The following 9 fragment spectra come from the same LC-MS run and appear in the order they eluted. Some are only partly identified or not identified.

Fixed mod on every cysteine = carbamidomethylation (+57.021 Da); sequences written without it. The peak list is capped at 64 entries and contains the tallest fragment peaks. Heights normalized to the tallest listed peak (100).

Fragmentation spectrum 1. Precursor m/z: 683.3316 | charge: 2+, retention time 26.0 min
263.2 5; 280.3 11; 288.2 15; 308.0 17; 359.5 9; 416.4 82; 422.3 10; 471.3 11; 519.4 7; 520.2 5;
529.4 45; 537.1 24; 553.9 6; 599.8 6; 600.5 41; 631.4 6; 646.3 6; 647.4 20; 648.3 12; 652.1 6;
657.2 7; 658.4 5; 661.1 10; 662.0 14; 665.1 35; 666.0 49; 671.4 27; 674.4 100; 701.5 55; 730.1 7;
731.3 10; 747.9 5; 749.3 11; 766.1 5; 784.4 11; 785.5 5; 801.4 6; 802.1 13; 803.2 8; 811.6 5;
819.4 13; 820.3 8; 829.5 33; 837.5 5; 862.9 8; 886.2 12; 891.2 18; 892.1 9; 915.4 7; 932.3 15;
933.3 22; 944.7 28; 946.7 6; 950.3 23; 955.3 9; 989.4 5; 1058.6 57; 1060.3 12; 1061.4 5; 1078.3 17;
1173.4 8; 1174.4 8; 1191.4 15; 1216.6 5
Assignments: 288.2 y2 +IR, 416.4 y4 +GA, 529.4 y5 +L, 600.5 y6 +A, 701.5 y7 +T, 829.5 y8 +Q, 944.7 y9 +D, 1058.6 y10 +N, 308.0 b2 +CF, 422.3 b3 +N, 537.1 b4 +D, 665.1 b5 +Q, 837.5 b7 +TA, 950.3 b8 +L, 1078.3 b10 +GA, 1191.4 b11 +I, 811.6 y8-H2O, 647.4 b5-H2O, 749.3 b6-NH3, 819.4 b7-H2O, 932.3 b8-H2O, 933.3 b8-NH3, 989.4 b9-H2O, 1174.4 b11-NH3, 280.3 a2, 674.4 parent-H2O++
ID: CFNDQTALGAIR
How sure: 0.99
Elemental formula: C57H92N18O19S | Measured neutral mass: 1364.649 Da | Cleavage: one end was not made by the enzyme

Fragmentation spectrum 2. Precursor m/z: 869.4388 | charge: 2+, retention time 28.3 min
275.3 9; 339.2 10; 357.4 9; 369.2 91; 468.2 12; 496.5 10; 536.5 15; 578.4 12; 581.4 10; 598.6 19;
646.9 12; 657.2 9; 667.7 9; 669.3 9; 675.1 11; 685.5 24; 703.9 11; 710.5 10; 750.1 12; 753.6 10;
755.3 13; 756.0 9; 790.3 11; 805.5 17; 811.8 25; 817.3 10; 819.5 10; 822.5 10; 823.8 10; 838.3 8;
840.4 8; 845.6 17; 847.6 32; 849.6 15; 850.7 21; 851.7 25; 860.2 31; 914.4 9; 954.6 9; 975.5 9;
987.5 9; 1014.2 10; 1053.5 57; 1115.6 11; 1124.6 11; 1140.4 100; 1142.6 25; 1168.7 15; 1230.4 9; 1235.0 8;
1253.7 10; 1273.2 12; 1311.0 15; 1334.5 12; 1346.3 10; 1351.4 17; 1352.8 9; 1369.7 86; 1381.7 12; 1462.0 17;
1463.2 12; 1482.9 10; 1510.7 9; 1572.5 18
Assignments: 369.2 y3 +PPR, 1053.5 y9, 1140.4 y10 +S, 1253.7 y11 +I, 1381.7 y13 +AG, 1510.7 y14 +E, 756.0 y14++, 598.6 b6, 685.5 b7 +S, 1369.7 b13, 339.2 b3-H2O, 468.2 b5-NH3, 581.4 b6-NH3, 657.2 a7, 860.2 parent-H2O++
ID: NLEAGISPEEDTLPPR
How sure: 0.90
Elemental formula: C74H120N20O28 | Measured neutral mass: 1736.863 Da | Cleavage: one end was not made by the enzyme

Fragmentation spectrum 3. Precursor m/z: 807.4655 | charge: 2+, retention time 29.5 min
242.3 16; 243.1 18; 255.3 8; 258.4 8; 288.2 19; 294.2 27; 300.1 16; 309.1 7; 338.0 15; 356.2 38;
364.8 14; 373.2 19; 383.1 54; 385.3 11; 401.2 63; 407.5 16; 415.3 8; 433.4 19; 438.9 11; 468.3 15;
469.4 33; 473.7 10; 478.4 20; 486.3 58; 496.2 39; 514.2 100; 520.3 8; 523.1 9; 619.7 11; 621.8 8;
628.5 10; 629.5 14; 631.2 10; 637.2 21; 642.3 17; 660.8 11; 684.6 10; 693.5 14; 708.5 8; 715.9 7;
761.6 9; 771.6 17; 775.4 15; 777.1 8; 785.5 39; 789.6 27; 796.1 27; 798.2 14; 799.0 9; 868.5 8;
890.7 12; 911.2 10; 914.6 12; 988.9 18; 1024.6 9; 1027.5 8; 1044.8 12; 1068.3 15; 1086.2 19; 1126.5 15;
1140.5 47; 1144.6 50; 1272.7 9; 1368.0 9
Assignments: 785.5 y7, 914.6 y8 +E, 1144.6 y10 +TE, 1272.7 y11 +K, 637.2 y11++, 693.5 y12++ +L, 469.4 b4, 1140.5 b10, 1024.6 b9-NH3, 684.6 b12++ or y12-H2O++, 798.2 parent-H2O++
ID: LNLKTEENVVNLVK as its M+1 isotope
How sure: 0.98
Elemental formula: C71H125N19O23 | Measured neutral mass: 1612.916 Da (M+1 peak)

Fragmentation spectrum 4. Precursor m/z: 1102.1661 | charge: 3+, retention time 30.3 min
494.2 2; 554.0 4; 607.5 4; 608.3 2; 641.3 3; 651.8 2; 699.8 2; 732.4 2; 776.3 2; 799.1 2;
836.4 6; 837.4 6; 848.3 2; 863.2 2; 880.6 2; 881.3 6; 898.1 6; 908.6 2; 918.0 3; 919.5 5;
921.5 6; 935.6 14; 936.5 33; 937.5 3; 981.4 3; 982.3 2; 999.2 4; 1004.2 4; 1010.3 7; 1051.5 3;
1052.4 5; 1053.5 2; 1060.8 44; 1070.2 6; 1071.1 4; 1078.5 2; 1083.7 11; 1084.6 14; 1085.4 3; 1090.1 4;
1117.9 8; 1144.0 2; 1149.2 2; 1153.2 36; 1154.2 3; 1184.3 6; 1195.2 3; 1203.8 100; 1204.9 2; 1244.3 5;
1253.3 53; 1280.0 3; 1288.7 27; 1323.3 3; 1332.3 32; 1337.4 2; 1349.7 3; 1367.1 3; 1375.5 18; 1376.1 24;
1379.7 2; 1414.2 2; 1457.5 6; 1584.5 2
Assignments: 1060.8 y20++, 1153.2 y22++ +AN, 1203.8 y23++ +T, 1253.3 y24++ +V, 1288.7 y25++ +A, 1332.3 y26++ +S, 1375.5 y27++ +S, 554.0 b4, 799.1 b7 +SSA, 898.1 b8 +V, 999.2 b9 +T, 1070.2 b10 +A, 1184.3 b11 +N, 936.5 b18-H2O++, 1071.1 b10 isotope
ID: FENYSSAVTANPGESFTSNTGTGGWYDTSKK as its M+1 isotope
How sure: 0.80
Other contenders: FENYSSAVTANPGESFTSN[+0.9840]TGTGGWYDTSKK (confidence 0.10)
The 1 Da shift has two readings: isotope or deamidation.
Measured neutral mass: 3303.476 Da (M+1 peak)

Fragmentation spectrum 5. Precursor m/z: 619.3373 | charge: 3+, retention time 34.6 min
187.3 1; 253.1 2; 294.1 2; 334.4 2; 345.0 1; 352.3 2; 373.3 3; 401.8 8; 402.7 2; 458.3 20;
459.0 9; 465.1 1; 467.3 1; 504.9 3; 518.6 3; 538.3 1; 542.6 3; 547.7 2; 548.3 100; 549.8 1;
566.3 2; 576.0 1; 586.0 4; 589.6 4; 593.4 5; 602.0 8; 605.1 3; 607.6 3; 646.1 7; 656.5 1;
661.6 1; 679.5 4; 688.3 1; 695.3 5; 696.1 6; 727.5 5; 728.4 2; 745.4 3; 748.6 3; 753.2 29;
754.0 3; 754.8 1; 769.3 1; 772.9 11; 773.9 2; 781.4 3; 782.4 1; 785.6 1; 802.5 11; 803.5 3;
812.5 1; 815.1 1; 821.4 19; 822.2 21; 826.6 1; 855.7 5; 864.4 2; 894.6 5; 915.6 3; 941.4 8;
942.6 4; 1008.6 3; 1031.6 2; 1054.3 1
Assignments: 745.4 y7, 802.5 y8 +G, 401.8 y8++, 915.6 y9 +I, 458.3 y9++, 589.6 y11++ +FD, 646.1 y12++ +I, 753.2 y14++ +DV, 821.4 y15++ +H, 566.3 b5, 679.5 b6 +I, 941.4 b8 +FD, 855.7 b16++, 727.5 y7-H2O, 548.3 y15+++ or b5-H2O, 728.4 y7-H2O isotope, 803.5 y8 isotope, 942.6 b8 isotope
ID: TLHDVIFDIGGGIKQDK
How sure: 0.99
Elemental formula: C83H134N22O26 | Protein match: NADH-quinone oxidoreductase subunit NuoF (FXB42_01830, A0A5D0WX77) | Measured neutral mass: 1854.990 Da | Cleavage: one end was not made by the enzyme

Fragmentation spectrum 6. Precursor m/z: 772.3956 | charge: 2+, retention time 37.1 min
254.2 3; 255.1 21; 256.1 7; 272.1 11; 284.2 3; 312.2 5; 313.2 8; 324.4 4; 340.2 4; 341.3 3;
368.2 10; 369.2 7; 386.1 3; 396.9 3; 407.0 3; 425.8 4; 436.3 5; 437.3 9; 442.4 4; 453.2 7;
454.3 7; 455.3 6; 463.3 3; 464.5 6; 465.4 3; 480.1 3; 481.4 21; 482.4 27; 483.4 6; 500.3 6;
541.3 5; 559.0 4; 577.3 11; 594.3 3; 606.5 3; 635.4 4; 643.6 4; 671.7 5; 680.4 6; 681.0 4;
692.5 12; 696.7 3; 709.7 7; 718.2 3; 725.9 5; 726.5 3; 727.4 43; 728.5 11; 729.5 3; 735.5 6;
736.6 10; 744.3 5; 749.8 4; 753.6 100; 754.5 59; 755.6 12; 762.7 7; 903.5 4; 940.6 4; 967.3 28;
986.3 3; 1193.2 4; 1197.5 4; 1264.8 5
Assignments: 480.1 y5, 594.3 y6 +N, 967.3 y9 +PLY, 577.3 b5, 1264.8 b11, 1197.5 y11-H2O, 312.2 b3-NH3
ID: KVTTFPLYNEAGGF
How sure: 0.45
Measured neutral mass: 1542.777 Da

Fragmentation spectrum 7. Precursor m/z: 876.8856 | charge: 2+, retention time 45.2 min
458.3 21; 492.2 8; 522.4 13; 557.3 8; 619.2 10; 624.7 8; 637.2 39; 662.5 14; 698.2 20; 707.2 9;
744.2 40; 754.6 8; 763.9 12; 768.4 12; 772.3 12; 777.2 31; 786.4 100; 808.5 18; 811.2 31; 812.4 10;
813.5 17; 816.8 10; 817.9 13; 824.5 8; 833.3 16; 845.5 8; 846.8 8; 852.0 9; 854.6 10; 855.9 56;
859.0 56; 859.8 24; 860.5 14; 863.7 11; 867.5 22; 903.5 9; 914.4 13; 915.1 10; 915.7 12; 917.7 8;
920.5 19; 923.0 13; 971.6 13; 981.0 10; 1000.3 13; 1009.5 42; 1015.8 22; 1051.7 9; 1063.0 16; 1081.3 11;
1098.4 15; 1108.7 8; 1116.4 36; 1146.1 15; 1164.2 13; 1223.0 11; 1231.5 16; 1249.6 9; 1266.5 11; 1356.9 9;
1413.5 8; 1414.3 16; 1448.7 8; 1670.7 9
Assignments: 744.2 y7, 1116.4 y10 +PFQ, 1231.5 y11 +D, 522.4 b4, 637.2 b5 +D, 1009.5 b8 +PFQ, 1266.5 b11 +GTV, 1413.5 b12 +M[+15.9949], 1098.4 y10-H2O, 619.2 b5-H2O, 1249.6 b11-NH3
ID: TCFLDPFQGTVM[+15.9949]ASY
How sure: 0.80
Measured neutral mass: 1751.757 Da

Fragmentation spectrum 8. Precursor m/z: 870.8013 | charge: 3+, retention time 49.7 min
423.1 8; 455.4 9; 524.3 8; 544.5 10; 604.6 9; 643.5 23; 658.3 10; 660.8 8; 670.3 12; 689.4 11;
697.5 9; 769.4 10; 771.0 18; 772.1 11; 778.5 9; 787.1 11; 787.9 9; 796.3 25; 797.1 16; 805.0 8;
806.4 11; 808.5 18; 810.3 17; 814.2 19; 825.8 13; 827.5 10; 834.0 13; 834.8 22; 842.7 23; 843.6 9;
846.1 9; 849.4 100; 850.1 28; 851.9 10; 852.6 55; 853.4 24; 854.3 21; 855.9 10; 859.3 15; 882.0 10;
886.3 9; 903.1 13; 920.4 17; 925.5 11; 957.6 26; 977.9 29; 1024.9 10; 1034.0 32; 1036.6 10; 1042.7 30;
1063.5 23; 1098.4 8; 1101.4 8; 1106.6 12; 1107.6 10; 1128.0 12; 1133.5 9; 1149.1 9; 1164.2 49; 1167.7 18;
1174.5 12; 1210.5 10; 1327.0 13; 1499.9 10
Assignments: 658.3 y6, 886.3 y8 +DL, 957.6 y9 +A, 1167.7 y11 +PI, 778.5 y14++ +LM[+15.9949]K, 842.7 y15++ +Q, 977.9 y18++ +N[+0.9840]GV, 1042.7 y19++ +E, 1106.6 y20++ +Q, 1164.2 y21++ +D, 814.2 y22+++ +L, 851.9 y23+++ +L, 827.5 b15++, 810.3 b8-H2O, 920.4 b17++ or y17++
ID: GLLDQEN[+0.9840]GVQLM[+15.9949]KPIADLDALLAR
How sure: 0.95
Elemental formula: C113H192N30O38S | Measured neutral mass: 2609.382 Da

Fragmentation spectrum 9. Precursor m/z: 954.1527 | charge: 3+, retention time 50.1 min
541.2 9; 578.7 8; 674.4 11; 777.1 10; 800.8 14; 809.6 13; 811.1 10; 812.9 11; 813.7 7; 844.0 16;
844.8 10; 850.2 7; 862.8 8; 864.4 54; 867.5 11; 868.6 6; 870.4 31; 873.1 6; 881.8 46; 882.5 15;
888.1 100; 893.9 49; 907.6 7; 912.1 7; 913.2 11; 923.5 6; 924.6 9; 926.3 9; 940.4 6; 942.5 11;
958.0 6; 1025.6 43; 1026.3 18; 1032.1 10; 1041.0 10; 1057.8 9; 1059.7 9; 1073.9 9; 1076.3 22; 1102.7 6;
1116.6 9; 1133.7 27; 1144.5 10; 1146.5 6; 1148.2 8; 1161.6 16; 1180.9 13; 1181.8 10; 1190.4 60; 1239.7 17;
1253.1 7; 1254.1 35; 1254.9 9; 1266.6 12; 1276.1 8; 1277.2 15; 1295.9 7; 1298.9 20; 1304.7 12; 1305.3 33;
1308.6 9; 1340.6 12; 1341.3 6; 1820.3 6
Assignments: 924.6 y8, 1308.6 y12, 1298.9 y24++, 777.1 b14++, 1025.6 b19++, 1076.3 b20++ +T, 1133.7 b21++ +D, 1190.4 b22++ +I, 1254.1 b23++ +Q, 1304.7 b24++ +T, 870.4 b24+++, 1340.6 b25++ +A, 893.9 b25+++, 907.6 y8-NH3, 1116.6 b10-H2O, 1295.9 b24-H2O++
ID: TYLKSPSGHYPYASLGTLLTDIQTAY
How sure: 0.90
Elemental formula: C132H198N30O41 | Protein match: Clostridial hydrophobic W (FXB42_00070, A0A5D0WVC5) | Measured neutral mass: 2859.436 Da | Cleavage: one end was not made by the enzyme

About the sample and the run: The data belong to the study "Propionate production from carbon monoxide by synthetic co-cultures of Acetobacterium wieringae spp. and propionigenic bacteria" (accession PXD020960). The study covers Acetobacterium wieringae and Anaerotignum neopropionicum DSM 3847. Enzyme: trypsin. Mass spectrometer: LTQ Orbitrap. Fragmentation method: CID. Fragment masses are of low resolution, good to about 0.5 m/z.